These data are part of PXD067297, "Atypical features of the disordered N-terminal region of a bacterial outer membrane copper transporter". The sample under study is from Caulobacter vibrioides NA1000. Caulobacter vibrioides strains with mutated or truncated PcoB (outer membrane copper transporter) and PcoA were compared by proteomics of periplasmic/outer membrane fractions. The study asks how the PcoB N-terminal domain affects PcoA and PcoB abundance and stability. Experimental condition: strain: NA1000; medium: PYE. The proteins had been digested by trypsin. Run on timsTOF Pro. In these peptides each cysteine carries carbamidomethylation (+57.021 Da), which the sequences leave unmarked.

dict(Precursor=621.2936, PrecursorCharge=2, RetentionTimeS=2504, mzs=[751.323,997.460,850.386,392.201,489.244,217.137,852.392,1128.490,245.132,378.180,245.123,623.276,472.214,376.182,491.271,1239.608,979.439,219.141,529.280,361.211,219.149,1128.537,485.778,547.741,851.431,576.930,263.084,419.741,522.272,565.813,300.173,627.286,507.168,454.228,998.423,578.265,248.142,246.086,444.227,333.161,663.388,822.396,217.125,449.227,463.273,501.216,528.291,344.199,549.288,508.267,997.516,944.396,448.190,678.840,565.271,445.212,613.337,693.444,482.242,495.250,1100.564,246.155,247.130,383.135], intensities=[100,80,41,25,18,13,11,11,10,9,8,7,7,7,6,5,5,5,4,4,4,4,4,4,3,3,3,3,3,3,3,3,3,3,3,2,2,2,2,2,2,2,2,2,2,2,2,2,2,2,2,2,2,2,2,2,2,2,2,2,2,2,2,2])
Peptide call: IMFVMMNEAR (confidence 0.99)
PTMs: none; Calculated mass: 1240.5767 Da; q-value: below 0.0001; Precursor neutral mass: 1240.573 Da; Order not shown by the fragments: N7-E8, A9-R10
Fragment matches: 217.14 (a2), 245.13 (b2), 246.16 (y2), 392.20 (b3), 463.27 (a4), 472.21 (y4-NH3), 489.24 (y4), 491.27 (b4), 751.32 (y6), 850.39 (y7), 979.44 (y8-H2O), 997.46 (y8), 1128.49 (y9)